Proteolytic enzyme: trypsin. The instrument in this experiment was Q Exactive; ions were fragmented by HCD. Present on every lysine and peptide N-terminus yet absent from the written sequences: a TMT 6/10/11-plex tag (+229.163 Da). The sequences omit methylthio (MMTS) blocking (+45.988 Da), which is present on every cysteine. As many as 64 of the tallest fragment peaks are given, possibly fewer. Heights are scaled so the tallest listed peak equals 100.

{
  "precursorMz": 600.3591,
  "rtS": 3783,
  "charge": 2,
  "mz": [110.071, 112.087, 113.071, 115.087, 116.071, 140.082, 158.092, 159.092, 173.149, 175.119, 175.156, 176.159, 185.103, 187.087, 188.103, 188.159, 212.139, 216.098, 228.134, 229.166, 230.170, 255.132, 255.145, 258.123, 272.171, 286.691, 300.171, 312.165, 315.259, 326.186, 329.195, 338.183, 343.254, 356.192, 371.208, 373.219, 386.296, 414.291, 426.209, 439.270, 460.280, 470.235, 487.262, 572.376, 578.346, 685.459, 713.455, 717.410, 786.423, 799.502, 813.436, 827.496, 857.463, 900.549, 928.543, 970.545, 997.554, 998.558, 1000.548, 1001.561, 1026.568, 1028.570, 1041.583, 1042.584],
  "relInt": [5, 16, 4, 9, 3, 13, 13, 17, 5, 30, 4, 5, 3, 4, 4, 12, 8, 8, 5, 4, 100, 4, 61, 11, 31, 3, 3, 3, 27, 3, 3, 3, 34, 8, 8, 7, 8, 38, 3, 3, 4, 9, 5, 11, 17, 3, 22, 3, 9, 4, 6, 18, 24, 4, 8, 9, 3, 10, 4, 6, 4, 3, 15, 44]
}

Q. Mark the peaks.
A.
230.17 tag ion
255.15 y2-NH3
414.29 b2
343.25 b1
272.17 y2
175.12 y1
315.26 a1
857.46 y7
713.46 b4
827.50 b5
159.09 W immonium
112.09 R-NH3 immonium
158.09 y1-NH3
572.38 a3
258.12 int(AW)
786.42 y6
470.24 y4-NH3
928.54 b6
371.21 int(AWI)
216.10 int(NT)
386.30 a2
356.19 y3-NH3
373.22 y3
487.26 y4
228.13 int(IN)
900.55 a6
188.10 int(NT-CO)
799.50 a5
300.17 int(WI)
685.46 a4

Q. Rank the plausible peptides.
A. LAWINTPR, 99%